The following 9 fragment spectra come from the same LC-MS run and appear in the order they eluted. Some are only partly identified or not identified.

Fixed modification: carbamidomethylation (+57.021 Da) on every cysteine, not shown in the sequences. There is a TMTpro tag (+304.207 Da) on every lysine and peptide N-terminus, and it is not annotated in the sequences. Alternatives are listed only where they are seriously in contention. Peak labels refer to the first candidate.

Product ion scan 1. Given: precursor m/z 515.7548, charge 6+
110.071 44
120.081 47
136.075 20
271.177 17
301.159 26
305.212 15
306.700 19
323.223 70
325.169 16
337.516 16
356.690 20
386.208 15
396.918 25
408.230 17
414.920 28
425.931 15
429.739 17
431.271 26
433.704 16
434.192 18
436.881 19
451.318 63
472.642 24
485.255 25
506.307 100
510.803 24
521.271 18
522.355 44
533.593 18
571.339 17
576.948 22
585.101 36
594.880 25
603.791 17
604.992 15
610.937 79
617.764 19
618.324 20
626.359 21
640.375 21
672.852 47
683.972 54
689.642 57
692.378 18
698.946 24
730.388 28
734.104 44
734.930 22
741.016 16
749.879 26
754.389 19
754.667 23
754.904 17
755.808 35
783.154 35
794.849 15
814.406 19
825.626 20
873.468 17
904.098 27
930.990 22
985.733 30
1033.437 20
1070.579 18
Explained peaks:
451.318,y1
522.355,y2
271.177,b2 2+
485.255,b6 2+
689.642,b15 3+
110.071,immonium H
120.081,immonium F
136.075,immonium Y
305.212,tag ion
Sequence: VHNDAQSFDYDHDAFLGAEEAK with an M+2 precursor
Estimated confidence: 0.30
Other candidates: -

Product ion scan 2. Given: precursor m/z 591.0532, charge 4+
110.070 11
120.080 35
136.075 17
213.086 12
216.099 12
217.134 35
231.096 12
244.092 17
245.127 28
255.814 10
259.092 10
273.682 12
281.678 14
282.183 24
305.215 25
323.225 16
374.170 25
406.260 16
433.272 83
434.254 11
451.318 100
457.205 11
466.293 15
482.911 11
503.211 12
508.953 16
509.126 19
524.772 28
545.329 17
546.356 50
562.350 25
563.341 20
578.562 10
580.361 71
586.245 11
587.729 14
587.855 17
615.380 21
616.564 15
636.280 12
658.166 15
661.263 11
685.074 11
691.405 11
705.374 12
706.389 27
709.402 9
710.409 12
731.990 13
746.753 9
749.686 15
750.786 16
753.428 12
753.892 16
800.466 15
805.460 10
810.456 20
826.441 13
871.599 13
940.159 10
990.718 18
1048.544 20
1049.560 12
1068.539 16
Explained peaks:
451.318,y1
580.361,y2
709.402,y3
810.456,y4
1068.539,y6
433.272,b1
546.356,b2
706.389,b3
805.460,b4
1048.544,b6
562.350,y2-H2O
563.341,y2-NH3
281.678,y2-H2O 2+
691.405,y3-H2O
213.086,int ET-H2O
216.099,int NE-CO
217.134,int PF-CO
231.096,int ET
244.092,int NE
245.127,int PF
259.092,int EE
374.170,int EPF
503.211,int EPFE
120.080,immonium F
305.215,tag ion
282.183,y2-H2O 2+ isotope
710.409,y3 isotope
Sequence: QLCVNEPFEETEEK with an M+1 precursor
Estimated confidence: 0.99
Other candidates: -
Modifications: only the fixed ones; Order not fixed by the main ion series: N5-E6, P7-F8

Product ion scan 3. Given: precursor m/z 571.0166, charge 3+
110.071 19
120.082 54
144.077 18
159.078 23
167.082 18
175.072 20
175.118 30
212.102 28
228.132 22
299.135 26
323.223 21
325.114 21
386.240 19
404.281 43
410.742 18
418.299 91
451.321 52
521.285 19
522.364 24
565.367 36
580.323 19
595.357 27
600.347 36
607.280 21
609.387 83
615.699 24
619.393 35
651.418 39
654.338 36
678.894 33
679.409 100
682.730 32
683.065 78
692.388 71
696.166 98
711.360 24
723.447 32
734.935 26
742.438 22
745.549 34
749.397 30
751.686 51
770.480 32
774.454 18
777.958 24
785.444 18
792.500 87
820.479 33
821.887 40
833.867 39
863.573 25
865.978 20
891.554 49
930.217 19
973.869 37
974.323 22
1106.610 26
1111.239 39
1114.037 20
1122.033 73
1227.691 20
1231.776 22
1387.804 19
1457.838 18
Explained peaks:
451.321,y1
522.364,y2
609.387,y3
820.479,y5
410.742,y5 2+
418.299,b1
565.367,b2
679.409,b3
792.500,b4
891.554,b5
651.418,a3
863.573,a5
299.135,int PNS
120.082,immonium F
Sequence: LFNLVPNSAK
Estimated confidence: 0.99
Other candidates: -
Modifications: only the fixed ones; Cleavage: one end was not made by the enzyme; Order not fixed by the main ion series: P6-N7

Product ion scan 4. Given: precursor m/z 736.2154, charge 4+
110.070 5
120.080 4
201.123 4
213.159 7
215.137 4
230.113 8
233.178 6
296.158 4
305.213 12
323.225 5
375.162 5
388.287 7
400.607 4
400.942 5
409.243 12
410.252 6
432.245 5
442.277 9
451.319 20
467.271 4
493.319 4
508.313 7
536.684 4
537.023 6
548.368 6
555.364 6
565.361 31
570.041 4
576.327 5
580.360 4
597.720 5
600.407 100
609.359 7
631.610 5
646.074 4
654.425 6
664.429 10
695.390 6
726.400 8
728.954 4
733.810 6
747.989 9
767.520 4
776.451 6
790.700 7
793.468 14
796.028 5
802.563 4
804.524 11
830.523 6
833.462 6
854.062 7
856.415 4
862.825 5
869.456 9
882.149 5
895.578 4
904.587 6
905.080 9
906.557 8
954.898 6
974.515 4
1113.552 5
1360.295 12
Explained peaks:
451.319,y1
565.361,y2
664.429,y3
793.468,y4
906.557,y5
442.277,b1
555.364,b2
654.425,b3
767.520,b4
600.407,b5 2+
400.607,b5 3+
747.989,b8 2+
804.524,b9 2+
536.684,b9 3+
854.062,b10 2+
904.587,b11 2+
646.074,b12 3+
776.451,y4-NH3
609.359,y8-NH3 2+
895.578,b11-H2O 2+
201.123,int VT
213.159,int IV
215.137,int TI
230.113,int TQ
296.158,int PPT
409.243,int PPTI
508.313,int PPTIV
110.070,immonium H
305.213,tag ion
400.942,b5 3+ isotope
537.023,b9 3+ isotope
Sequence: HIVLKPPTIVTQVIEVNK with an M+1 precursor
Estimated confidence: 0.99
Other candidates: -
Modifications: only the fixed ones; Order not fixed by the main ion series: P6-T8

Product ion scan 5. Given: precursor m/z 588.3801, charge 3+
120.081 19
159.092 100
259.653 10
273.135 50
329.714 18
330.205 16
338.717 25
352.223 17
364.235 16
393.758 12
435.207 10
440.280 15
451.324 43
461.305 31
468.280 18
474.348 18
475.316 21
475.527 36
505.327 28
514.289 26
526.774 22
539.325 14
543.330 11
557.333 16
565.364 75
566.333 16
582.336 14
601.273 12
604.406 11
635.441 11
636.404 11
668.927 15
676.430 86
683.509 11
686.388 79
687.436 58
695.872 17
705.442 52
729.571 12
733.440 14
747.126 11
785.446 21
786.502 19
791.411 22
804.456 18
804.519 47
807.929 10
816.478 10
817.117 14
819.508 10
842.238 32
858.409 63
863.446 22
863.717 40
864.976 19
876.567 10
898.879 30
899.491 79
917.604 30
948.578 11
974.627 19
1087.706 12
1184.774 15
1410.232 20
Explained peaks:
451.324,y1
676.430,y3
338.717,y3 2+
505.327,b2
604.406,b3
705.442,b4
804.519,b5
917.604,b6
974.627,b7
1087.706,b8
1184.774,b9
330.205,y3-NH3 2+
687.436,b4-H2O
786.502,b5-H2O
Sequence: SLVTVLGIPQK
Estimated confidence: 0.99
Other candidates: -
Modifications: only the fixed ones; Order not fixed by the main ion series: S1-L2

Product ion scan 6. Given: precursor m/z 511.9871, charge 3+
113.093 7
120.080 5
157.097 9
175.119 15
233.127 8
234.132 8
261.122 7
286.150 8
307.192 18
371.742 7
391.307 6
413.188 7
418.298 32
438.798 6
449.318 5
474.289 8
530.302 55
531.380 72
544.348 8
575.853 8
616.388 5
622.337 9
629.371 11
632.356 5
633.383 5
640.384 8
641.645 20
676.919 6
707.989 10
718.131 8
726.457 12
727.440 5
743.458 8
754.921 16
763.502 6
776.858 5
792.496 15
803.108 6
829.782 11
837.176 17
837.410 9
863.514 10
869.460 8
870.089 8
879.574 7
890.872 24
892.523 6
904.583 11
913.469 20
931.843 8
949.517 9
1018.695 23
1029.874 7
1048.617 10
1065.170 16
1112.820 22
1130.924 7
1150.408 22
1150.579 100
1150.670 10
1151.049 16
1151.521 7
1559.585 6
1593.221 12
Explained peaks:
175.119,y1
530.302,y5
629.371,y6
418.298,b1
531.380,b2
904.583,b5
286.150,y2-NH3
Sequence: LLPYIVGVAQR with an M+1 precursor
Estimated confidence: 0.99
Other candidates: -
Modifications: only the fixed ones; Order not fixed by the main ion series: P3-I5, G7-Q10

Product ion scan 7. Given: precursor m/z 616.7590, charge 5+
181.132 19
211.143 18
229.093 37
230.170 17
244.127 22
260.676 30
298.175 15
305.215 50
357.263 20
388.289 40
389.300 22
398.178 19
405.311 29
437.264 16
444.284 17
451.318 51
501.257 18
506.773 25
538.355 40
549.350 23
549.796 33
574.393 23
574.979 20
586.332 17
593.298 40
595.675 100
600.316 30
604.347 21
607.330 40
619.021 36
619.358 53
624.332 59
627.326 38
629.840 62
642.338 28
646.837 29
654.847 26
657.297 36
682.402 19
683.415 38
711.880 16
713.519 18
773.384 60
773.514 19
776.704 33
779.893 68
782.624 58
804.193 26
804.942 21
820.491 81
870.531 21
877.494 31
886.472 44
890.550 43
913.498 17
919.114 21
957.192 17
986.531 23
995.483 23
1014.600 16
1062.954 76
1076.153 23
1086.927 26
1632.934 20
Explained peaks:
451.318,y1
538.355,y2
682.402,y4
604.347,y9 2+
820.491,y10 2+
642.338,b3
773.384,b4
886.472,b5
260.676,y2-H2O 2+
624.332,b3-H2O
298.175,int PIS
773.514,int NLLK
305.215,tag ion
Sequence: SYSMIVNNLLKPISVEGSSK with an M+1 precursor
Estimated confidence: 0.90
Other candidates: -
Modifications: only the fixed ones; Order not fixed by the main ion series: S1-S3, V6-L10, P12-E16, G17-S18

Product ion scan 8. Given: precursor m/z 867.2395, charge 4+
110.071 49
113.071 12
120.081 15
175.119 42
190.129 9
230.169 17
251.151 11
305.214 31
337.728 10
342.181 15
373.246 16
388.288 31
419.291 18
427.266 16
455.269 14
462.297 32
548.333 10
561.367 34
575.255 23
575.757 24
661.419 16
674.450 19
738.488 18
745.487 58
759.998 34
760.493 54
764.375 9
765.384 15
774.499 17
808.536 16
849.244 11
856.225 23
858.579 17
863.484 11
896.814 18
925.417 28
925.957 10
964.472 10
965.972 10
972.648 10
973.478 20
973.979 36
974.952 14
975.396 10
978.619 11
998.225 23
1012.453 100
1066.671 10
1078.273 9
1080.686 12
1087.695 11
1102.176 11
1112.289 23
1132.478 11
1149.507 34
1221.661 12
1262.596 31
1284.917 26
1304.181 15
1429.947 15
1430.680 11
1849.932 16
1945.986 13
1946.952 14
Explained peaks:
175.119,y1
765.384,y6
925.417,y7
1012.453,y8
1149.507,y9
575.255,y9 2+
1262.596,y10
1946.952,y16
973.979,y16 2+
1304.181,y19 2+
1132.478,y9-NH3
342.181,int PPF
455.269,int PPFL
661.419,int LDK
110.071,immonium H
120.081,immonium F
305.214,tag ion
575.757,y9 2+ isotope
Sequence: RVLALLDKPPFLTQ(+0.98)LHSCFQTVDR with an M+2 precursor
Estimated confidence: 0.85
Other candidates: -
Modifications: deamidation on Q14; Order not fixed by the main ion series: R1-L5, L6-K8, P9-Q14, F19-D23

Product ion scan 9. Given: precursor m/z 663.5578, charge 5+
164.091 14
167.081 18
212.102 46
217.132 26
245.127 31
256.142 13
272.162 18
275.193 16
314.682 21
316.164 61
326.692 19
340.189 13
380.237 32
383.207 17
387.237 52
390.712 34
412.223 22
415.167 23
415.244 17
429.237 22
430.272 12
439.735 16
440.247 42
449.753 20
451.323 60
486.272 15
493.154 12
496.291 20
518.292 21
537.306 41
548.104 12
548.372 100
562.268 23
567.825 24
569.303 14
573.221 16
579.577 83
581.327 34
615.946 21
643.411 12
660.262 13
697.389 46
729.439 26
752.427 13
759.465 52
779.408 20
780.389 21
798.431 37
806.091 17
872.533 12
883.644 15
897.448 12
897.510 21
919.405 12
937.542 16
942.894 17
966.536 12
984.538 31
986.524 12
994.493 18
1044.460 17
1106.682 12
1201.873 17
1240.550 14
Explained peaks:
451.323,y1
548.372,y2
759.465,y4
380.237,y4 2+
697.389,b4
798.431,b5
897.510,b6
984.538,b7
966.536,b7-H2O
316.164,int PFA
383.207,int PWV
415.167,int PMDA
Sequence: SFGTTVSPWVVPMDALM(+15.99)PFAVPNPK with an M+1 precursor
Estimated confidence: 0.40
Other candidates: SFGTTVSPWVVPM(+15.99)DALMPFAVPNPK with an M+1 precursor 0.30; SFGTTVSP(+15.99)WVVPMDALMPFAVPNPK with an M+1 precursor 0.05; SFGTTVSPWVVP(+15.99)MDALMPFAVPNPK with an M+1 precursor 0.05
Too few site-determining ions to place the modification firmly.

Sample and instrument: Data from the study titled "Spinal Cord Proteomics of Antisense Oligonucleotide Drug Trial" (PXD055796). The sample analysed here came from Homo sapiens. The proteins underwent trypsin digestion. Instrument: Orbitrap Astral, HCD.